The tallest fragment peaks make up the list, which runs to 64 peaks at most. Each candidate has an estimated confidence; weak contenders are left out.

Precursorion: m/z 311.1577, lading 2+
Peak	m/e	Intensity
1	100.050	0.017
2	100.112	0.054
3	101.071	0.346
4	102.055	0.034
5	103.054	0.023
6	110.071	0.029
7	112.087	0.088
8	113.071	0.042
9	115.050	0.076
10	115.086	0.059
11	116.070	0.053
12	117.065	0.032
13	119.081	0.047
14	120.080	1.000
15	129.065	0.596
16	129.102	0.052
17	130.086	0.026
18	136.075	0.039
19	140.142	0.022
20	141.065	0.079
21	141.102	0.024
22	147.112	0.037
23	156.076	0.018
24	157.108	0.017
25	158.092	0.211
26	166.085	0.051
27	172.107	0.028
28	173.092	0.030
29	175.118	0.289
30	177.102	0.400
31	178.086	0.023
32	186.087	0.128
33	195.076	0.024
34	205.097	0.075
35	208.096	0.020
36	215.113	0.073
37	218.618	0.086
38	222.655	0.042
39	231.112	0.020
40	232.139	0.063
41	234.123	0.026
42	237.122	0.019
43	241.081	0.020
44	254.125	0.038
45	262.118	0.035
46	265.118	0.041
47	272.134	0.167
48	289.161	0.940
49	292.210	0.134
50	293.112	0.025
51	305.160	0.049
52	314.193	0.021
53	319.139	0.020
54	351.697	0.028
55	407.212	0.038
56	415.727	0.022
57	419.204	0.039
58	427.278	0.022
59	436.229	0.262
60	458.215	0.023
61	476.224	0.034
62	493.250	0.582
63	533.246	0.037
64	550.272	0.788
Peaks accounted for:
y1 175.118
y2 232.139
y3 289.161
y4 436.229
y4++ 218.618
y5 493.250
y6 550.272
b2 129.065
b3 186.087
y1-H2O 157.108
y2-NH3 215.113
y3-NH3 272.134
y4-NH3 419.204
y5-NH3 476.224
y6-NH3 533.246
a2 101.071
a3 158.092
GG internal 115.050
GF-CO internal 177.102
GF internal 205.097
GGF internal 262.118
GGFG internal 319.139
imm. R-NH3 112.087
imm. F 120.080
Candidates: {"AGGFGGR": "99%"}
PTMs: none
Formula: C26H40N10O8
Monoisotopic mass: 620.3031 Da
Mass error: -3.6 ppm
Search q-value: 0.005

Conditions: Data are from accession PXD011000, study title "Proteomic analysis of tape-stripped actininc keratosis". The analysed material came from Homo sapiens. Sample conditions: material: tape-stripped skin stratum corneum; clinical group: normal skin. Cleaved with trypsin. MS instrument: Q Exactive | fragmentation: HCD.